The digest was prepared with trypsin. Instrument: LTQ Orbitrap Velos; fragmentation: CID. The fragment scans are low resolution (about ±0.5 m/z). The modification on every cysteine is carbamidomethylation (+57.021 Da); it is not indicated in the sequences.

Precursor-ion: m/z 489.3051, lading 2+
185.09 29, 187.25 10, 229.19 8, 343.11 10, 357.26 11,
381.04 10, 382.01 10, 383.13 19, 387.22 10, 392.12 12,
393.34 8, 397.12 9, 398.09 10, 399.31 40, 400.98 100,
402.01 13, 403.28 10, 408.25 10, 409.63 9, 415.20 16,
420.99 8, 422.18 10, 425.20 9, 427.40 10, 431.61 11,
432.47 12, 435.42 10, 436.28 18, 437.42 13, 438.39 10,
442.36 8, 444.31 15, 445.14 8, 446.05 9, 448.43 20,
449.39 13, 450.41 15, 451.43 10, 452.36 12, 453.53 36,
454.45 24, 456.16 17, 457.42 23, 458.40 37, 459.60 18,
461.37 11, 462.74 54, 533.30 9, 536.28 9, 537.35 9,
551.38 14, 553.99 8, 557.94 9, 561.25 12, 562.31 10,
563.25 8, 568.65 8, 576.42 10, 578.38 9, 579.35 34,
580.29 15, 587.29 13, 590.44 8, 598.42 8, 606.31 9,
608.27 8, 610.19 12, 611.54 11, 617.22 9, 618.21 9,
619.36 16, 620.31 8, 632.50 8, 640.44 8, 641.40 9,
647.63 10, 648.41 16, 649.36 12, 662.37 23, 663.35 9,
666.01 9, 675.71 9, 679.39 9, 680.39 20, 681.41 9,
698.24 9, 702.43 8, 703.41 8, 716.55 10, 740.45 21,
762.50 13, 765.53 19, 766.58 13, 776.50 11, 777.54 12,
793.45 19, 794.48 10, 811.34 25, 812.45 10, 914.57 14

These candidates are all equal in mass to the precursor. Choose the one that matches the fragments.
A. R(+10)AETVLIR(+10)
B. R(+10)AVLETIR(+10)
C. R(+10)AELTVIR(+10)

B = R(+10)AVLETIR(+10). Totals of matched b and y ions: 7 for A, 10 for B and 7 for C.

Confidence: 0.99
Annotated peaks:
399.31  y3
579.35  b5
185.09  y1
662.37  b6-H2O
740.45  y6
680.39  b6
793.45  b7
580.29  b5+i
641.40  y5
681.41  b6+i